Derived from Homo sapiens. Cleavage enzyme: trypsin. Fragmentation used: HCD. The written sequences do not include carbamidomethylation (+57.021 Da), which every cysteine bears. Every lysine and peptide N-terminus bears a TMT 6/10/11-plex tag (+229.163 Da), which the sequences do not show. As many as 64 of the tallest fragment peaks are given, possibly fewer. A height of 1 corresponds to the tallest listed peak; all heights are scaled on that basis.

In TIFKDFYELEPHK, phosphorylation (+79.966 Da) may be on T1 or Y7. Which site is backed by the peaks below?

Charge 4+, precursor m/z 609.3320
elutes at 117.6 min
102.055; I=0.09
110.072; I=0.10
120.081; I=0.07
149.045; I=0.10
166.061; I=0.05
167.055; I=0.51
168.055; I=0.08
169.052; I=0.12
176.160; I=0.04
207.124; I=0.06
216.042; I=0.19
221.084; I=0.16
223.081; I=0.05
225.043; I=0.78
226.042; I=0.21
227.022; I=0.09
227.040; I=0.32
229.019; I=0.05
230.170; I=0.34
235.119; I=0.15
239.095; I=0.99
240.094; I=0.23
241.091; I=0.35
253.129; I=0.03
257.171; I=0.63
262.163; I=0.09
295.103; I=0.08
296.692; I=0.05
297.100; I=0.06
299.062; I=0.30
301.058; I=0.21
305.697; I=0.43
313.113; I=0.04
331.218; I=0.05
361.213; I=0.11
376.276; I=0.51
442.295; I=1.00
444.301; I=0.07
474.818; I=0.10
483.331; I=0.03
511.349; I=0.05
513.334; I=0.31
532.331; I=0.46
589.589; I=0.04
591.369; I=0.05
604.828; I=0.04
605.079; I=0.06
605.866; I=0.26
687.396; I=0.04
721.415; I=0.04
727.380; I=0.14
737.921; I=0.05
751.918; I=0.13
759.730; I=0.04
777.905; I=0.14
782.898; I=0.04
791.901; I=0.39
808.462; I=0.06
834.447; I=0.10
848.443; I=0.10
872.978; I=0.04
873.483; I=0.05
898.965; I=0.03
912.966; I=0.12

b4^2 at 474.818, b5^2 at 532.331 and b6^2 at 605.866 will fit Y7 but will not fit T1. With the modification at Y7, the peptide reads TIFKDFY[+79.9663]ELEPHK.

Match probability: 99%
Marked peaks: y2^2 257.17, y1 376.28, b5^2 532.33, y3^2 305.70, b8^2 791.90, cleaved tag 230.17, y2 513.33, b6^2 605.87, immonium Y(ph) 216.04, b7^2 727.38, b10^2 912.97, y4-18^2 361.21, immonium H 110.07, b9^2 848.44, b4^2 474.82, immonium E 102.06, immonium F 120.08, b2 444.30, precursor-17^4 605.08, b3 591.37, b1 331.22, y4-18 721.42, precursor-18^4 604.83, b8-18^2 782.90